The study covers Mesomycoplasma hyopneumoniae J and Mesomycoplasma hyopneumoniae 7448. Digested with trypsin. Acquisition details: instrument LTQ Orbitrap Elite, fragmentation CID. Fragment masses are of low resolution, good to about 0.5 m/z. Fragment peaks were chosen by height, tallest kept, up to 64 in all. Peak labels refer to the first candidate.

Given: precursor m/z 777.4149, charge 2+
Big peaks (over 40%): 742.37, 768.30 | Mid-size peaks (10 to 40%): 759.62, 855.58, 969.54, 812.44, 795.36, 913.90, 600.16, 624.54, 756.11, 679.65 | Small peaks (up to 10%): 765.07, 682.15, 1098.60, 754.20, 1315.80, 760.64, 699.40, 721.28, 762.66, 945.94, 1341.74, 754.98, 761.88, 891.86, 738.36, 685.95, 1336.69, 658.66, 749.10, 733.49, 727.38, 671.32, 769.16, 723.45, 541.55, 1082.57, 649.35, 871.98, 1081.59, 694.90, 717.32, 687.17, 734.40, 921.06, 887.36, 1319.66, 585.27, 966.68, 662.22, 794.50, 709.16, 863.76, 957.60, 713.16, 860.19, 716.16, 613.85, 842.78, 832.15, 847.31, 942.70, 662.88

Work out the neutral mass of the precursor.
1552.815 Da [(m/z − 1.00728) × 2].

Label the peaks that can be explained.
742.37 y(7)
768.30 precursor-H2O++
855.58 y(8)
969.54 y(9)
812.44 b(7)
795.36 b(7)-NH3
1098.60 y(10)
699.40 b(6)
1341.74 y(12)
1336.69 b(12)
1081.59 y(10)-NH3
1319.66 b(12)-NH3
585.27 b(5)
794.50 b(7)-H2O
613.85 y(11)++

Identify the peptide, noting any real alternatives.
LVDQENLPENAIAK
Estimated probability: 99%
Could also be: none

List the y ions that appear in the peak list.
y7, y8, y9, y10, y11 and y12.

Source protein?
Lipoprotein (MHP7448_0366, Q4A802, Mesomycoplasma hyopneumoniae), residues 427 to 440.

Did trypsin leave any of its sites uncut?
Missed cleavages: none.

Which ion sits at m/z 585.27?
What appears at m/z 585.27 is b(5), namely the first 5 residues (LVDQE), charge 1+.